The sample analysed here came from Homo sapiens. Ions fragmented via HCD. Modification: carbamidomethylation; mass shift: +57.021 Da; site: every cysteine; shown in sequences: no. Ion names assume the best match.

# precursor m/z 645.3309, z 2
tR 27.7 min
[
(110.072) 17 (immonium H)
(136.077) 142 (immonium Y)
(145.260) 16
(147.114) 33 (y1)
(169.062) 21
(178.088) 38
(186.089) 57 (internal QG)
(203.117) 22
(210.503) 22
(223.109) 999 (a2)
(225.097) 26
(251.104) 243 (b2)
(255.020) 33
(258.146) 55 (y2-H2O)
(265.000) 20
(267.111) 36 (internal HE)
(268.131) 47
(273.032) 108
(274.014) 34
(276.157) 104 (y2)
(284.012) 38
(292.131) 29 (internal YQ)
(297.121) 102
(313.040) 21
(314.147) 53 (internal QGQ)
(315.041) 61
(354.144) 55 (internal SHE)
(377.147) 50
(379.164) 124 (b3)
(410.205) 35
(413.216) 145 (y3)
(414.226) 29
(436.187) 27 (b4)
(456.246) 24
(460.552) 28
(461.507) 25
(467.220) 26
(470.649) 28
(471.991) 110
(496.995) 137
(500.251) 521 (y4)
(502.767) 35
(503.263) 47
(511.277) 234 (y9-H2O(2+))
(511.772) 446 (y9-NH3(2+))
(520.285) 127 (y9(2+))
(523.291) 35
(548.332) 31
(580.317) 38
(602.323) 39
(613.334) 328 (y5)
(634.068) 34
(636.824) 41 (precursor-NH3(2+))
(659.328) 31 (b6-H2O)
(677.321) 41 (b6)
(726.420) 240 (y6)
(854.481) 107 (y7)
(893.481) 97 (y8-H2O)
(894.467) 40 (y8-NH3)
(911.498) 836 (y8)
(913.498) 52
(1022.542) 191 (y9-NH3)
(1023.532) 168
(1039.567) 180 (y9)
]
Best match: SYQGQIISHEK (0.99)
Precursor mass error: +4.7 ppm | Intensity explained: 78% | Protein match: Melanoma inhibitory activity protein 2 (MIA2, Q96PC5) | Order not shown by the fragments: S1-Y2